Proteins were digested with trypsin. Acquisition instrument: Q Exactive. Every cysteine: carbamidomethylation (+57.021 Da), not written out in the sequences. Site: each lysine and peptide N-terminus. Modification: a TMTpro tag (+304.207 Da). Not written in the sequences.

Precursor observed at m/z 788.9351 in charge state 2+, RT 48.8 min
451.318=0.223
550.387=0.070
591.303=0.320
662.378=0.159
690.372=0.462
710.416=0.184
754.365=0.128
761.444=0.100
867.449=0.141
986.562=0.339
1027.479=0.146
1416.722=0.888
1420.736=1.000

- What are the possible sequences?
  NGDYLCVK [99%]

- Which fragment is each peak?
  986.562 is y5 | 591.303 is b3 | 451.318 is y1 | 710.416 is y3 | 1027.479 is b6 | 867.449 is b5 | 754.365 is b4 | 550.387 is y2

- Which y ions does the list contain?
  y1, y2, y3 and y5.

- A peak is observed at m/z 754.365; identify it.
  The peak at m/z 754.365 belongs to b4, i.e. the first 4 residues (NGDY), charge 1+.

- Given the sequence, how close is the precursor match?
  Using the theoretical m/z of 788.9361, one obtains an error of -1.2 ppm.